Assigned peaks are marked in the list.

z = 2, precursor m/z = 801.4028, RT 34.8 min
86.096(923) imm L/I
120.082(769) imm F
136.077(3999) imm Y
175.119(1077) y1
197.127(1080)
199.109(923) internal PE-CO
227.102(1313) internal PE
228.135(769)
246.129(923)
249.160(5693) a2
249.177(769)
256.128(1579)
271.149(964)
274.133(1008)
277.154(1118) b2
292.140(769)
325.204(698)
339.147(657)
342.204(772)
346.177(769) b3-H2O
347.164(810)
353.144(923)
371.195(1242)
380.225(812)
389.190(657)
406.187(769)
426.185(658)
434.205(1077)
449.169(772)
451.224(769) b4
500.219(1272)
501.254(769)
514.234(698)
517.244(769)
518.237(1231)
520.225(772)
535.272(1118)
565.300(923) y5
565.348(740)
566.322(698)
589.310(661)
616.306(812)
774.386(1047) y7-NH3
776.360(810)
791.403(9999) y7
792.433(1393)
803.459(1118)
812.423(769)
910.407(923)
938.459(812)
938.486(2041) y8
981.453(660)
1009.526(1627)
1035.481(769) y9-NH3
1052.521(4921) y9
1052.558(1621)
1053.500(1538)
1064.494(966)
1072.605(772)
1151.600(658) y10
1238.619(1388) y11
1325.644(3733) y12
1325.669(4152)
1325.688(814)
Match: YISSVNFPEGSFVR - 99%
Molecular formula: C74H108N18O22 | Intensity explained: 49% | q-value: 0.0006 | Measured neutral mass: 1600.791 Da | Order not shown by the fragments: Y1-I2, P8-E9, G10-V13

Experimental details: The sample comes from Schistosoma haematobium. Recorded for this sample: run type: fraction series; strain: Egyptian strain; extract: OFFGEL fraction, trypsin digest; fraction: 10. Cleavage enzyme: trypsin. The data come from TripleTOF 5600.